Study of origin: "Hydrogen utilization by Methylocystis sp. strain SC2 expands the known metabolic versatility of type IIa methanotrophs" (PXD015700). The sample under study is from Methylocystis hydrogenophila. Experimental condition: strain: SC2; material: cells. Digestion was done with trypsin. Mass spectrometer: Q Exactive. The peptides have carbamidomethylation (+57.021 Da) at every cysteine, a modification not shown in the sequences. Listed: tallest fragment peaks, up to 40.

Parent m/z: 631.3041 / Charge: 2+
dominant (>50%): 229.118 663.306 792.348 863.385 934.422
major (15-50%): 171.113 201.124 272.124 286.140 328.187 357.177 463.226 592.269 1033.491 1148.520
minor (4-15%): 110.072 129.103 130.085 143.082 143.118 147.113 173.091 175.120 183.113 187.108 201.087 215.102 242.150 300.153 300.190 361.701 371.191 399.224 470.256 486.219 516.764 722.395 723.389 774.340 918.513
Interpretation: IDVAAEAESNSR
Probability: 99%
Chemical formula: C50H84N16O22
Monoisotopic mass: 1260.5946 Da
Matched intensity: 88%
Fragment matches: 175.120 -> y1 +R, 463.226 -> y4 +SNS, 592.269 -> y5 +E, 663.306 -> y6 +A, 792.348 -> y7 +E, 863.385 -> y8 +A, 934.422 -> y9 +A, 1033.491 -> y10 +V, 1148.520 -> y11 +D, 229.118 -> b2 +ID, 328.187 -> b3 +V, 399.224 -> b4 +A, 470.256 -> b5 +A, 774.340 -> y7-18, 201.124 -> a2, 300.190 -> a3, 143.082 -> internal AA, 143.118 -> internal VA-28, 171.113 -> internal VA, 173.091 -> internal AE-28, 187.108 -> internal DV-28, 201.087 -> internal AE, 215.102 -> internal DV, 242.150 -> internal VAA, 272.124 -> internal AAE, 286.140 -> internal DVA, 357.177 -> internal DVAA, 371.191 -> internal VAAE